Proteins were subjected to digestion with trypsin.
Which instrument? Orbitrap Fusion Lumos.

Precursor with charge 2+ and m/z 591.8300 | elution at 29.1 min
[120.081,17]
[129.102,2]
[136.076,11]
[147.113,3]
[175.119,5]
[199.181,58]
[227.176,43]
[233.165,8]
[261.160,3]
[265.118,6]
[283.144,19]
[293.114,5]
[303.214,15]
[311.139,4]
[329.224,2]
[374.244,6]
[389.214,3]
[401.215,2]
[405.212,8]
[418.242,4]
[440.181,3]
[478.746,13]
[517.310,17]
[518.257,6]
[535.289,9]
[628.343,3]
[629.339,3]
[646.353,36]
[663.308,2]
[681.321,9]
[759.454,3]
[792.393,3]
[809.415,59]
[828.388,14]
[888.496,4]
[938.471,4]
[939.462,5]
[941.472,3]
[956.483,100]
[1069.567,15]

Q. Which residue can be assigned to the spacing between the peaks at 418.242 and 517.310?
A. Spacing 99.068 -> valine (V), residue mass 99.068.

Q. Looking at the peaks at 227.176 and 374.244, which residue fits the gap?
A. The spacing comes out at 147.068. That corresponds to phenylalanine (F), residue mass 147.068.

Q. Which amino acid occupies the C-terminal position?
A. K = lysine.

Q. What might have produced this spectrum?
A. ILFYEVDRK (almost certain)

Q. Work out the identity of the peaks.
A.
m/z 147.113: y(1)
m/z 303.214: y(2)
m/z 418.242: y(3)
m/z 517.310: y(4)
m/z 646.353: y(5)
m/z 809.415: y(6)
m/z 405.212: y(6)^2+
m/z 956.483: y(7)
m/z 478.746: y(7)^2+
m/z 1069.567: y(8)
m/z 535.289: y(8)^2+
m/z 227.176: b(2)
m/z 374.244: b(3)
m/z 129.102: y(1)-H2O
m/z 401.215: y(3)-NH3
m/z 628.343: y(5)-H2O
m/z 792.393: y(6)-NH3
m/z 938.471: y(7)-H2O
m/z 939.462: y(7)-NH3
m/z 199.181: a(2)
m/z 233.165: int(LF-CO)
m/z 261.160: int(LF)
m/z 265.118: int(YE-CO)
m/z 283.144: int(FY-CO)
m/z 293.114: int(YE)
m/z 311.139: int(FY)
m/z 440.181: int(FYE)
m/z 120.081: imm. F
m/z 136.076: imm. Y

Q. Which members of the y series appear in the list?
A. y1, y2, y3, y4, y5, y6, y7 and y8.